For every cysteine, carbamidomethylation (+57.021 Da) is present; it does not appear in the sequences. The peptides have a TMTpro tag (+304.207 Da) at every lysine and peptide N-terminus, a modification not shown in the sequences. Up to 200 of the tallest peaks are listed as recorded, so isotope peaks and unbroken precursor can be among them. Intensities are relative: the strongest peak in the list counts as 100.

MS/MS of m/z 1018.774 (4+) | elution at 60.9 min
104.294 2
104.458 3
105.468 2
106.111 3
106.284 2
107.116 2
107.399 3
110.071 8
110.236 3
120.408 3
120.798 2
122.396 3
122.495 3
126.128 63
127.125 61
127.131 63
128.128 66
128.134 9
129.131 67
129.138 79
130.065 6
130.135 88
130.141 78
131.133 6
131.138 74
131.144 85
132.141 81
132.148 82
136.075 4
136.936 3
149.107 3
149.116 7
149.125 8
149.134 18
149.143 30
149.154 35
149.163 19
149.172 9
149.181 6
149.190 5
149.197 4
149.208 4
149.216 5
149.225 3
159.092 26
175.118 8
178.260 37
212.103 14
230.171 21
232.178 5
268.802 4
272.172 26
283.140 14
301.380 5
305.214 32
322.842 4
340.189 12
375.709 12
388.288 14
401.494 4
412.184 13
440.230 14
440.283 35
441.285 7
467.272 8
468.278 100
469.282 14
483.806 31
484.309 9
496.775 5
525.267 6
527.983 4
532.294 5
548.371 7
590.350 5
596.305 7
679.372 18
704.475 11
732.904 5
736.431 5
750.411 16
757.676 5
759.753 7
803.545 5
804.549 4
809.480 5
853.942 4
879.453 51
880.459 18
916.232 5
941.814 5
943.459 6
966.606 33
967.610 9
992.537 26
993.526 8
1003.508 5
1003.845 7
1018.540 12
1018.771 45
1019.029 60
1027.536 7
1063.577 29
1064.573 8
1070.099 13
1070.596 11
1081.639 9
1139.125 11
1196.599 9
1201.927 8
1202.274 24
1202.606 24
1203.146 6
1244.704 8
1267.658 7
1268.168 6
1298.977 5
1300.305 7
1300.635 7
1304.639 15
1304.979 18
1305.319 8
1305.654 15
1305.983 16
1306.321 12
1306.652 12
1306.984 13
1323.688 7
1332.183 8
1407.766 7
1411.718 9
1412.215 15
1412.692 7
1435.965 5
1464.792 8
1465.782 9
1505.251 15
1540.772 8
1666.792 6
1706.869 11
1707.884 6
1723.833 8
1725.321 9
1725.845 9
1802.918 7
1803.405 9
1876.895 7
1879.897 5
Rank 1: YPNAELAWCQEEHKNQGYYDYVKPR at M+1 (prob. 75%); YPNAELAWCQ[Deamidated]EEHKNQGYYDYVKPR (prob. 15%)
A deamidated peptide is hard to tell from a heavier isotope of the unmodified one.
Source protein: 2-oxoglutarate dehydrogenase complex component E1 (Ogdh, Q60597) | Location: 948-972 | Taxon: Mus musculus | Observed mass: 4071.067 Da (M+1 peak)
Interpreted peaks (first sequence): 468.28 -> b(1) | 130.14 -> reporter ion | 131.14 -> reporter ion | 132.15 -> reporter ion | 132.14 -> reporter ion | 129.14 -> reporter ion | 130.14 -> reporter ion | 131.14 -> reporter ion | 129.13 -> reporter ion | 128.13 -> reporter ion | 127.13 -> reporter ion | 126.13 -> reporter ion | 127.13 -> reporter ion | 879.45 -> b(5) | 440.28 -> a(1) | 966.61 -> y(5) | 305.21 -> intact tag | 483.81 -> y(5)²⁺ | 1063.58 -> b(7) | 992.54 -> b(6) | 159.09 -> immonium W | 272.17 -> y(2) | 679.37 -> b(3) | 880.46 -> b(5)+i | 750.41 -> b(4) | 1412.22 -> y(17)²⁺+i | 212.10 -> int PN | 469.28 -> b(1)+i | 283.14 -> int PNA | 1070.10 -> y(12)²⁺ | 412.18 -> int PNAE | 1706.87 -> y(11) | 1070.60 -> y(12)²⁺+i | 704.48 -> y(3) | 967.61 -> y(5)+i | 1081.64 -> y(6) | 1411.72 -> y(17)²⁺ | 128.13 -> reporter ion | 484.31 -> y(5)²⁺+i | 1201.93 -> y(24)³⁺ | 1064.57 -> b(7)+i | 1244.70 -> y(7) | 1464.79 -> y(9) | 175.12 -> y(1) | 110.07 -> immonium H | 1003.85 -> y(18)³⁺+i | 441.29 -> a(1)+i | 1267.66 -> y(15)²⁺ | 596.31 -> int PNAELA | 1407.77 -> y(8) | 1707.88 -> y(11)+i | 1268.17 -> y(15)²⁺+i | 525.27 -> int PNAEL | 131.13 -> reporter ion | 1203.15 -> y(14)²⁺ | 1666.79 -> b(11) | 1003.51 -> y(18)³⁺ | 803.55 -> y(4) | 732.90 -> y(9)²⁺ | 853.94 -> y(11)²⁺ | 136.08 -> immonium Y | 804.55 -> y(4)+i

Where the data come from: organism=Mus musculus. Proteolysis was carried out with trypsin. The fragmentation method was HCD, and the measurements were made on Orbitrap Fusion Lumos.